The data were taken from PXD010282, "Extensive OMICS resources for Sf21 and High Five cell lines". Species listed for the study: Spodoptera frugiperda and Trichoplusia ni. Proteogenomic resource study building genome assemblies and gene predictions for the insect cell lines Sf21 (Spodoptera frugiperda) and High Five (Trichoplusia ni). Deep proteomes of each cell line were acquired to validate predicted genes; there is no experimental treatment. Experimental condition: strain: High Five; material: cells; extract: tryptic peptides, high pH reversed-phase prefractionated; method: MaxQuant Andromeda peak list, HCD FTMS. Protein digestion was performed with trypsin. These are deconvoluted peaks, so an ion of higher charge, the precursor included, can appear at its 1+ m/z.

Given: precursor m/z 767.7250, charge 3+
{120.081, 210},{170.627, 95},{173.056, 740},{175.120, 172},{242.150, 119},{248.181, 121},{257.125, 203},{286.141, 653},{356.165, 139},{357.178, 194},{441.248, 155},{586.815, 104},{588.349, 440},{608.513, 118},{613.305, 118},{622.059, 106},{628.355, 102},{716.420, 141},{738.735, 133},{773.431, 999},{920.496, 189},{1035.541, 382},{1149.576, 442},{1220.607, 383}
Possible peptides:
#1 [Carbamyl]-ELAQQIQQVANDFGQSVQVR (probable, 90%)
Mods: carbamylation on the N-terminus | Molecular formula: C97H157N31O34 | Calculated monoisotopic mass: 2300.1509 Da | Precursor mass error: +1.0 ppm | Intensity explained: 76% | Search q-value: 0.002 | Precursor neutral mass: 2300.153 Da
Explained peaks: 120.081 imm F, 173.056 b1, 175.120 y1, 242.150 int QI, 257.125 int QQ, 286.141 b2, 357.178 b3, 441.248 int LAQQ, 588.349 y5, 773.431 y7, 920.496 y8, 1149.576 y10, 1220.607 y11